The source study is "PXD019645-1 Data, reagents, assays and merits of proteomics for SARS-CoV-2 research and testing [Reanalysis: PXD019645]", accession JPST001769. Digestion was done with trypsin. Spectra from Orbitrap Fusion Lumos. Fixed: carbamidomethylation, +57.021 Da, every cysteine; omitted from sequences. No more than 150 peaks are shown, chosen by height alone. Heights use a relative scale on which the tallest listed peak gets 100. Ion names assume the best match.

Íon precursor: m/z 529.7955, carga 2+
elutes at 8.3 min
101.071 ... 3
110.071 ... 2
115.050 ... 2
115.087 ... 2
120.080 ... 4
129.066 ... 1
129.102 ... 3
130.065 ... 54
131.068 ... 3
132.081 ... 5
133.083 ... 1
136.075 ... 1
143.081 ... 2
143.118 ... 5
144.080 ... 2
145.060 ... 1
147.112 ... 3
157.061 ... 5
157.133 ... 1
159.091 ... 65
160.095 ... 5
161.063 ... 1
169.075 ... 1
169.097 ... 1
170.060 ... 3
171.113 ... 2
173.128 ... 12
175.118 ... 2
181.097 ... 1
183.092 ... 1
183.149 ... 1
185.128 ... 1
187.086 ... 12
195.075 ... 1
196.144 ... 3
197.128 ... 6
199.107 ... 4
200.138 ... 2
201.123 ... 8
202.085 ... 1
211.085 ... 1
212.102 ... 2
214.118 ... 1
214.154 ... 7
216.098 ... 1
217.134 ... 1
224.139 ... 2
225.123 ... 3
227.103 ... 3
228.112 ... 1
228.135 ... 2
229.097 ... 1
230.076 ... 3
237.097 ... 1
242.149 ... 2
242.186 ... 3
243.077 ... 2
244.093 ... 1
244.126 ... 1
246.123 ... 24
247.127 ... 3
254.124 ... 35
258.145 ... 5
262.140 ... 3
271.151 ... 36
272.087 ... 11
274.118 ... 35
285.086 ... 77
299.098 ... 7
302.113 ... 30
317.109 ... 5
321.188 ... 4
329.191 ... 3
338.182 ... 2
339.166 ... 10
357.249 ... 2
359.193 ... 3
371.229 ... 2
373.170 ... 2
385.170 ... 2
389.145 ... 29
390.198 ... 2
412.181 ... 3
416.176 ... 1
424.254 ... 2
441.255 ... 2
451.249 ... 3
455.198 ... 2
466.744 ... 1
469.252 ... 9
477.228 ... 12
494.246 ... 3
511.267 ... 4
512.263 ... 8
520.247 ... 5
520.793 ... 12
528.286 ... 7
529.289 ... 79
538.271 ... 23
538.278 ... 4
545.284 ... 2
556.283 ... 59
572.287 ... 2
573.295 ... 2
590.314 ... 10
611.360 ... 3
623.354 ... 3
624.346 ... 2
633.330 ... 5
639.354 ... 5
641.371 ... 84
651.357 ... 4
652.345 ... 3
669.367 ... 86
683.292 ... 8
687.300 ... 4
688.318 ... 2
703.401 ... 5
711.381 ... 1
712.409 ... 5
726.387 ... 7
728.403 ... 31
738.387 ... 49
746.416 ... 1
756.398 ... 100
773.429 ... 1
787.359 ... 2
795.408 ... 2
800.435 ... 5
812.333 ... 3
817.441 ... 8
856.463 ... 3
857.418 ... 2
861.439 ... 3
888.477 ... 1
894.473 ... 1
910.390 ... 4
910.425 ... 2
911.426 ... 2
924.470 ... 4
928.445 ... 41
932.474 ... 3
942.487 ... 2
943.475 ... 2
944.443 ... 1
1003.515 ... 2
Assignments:
* 477.228 = y4
* 520.793 = precursor-H2O++
* 339.166 = b3-NH3
* 590.314 = y5
* 817.441 = y7
* 214.154 = a2
* 703.401 = y6
* 262.140 = y2
* 129.102 = y1-H2O
* 101.071 = a1
* 225.123 = b2-NH3
* 147.112 = y1
* 242.149 = b2
* 224.139 = b2-H2O
* 338.182 = b3-H2O
* 373.170 = y3-NH3
* 390.198 = y3
* 894.473 = b8-H2O
* 244.126 = y2-H2O
Peptide call: QLNLLSQDK [0.90]
Backbone bonds with an ion: 7 of 8
Stretches of unproven order: Q1-L2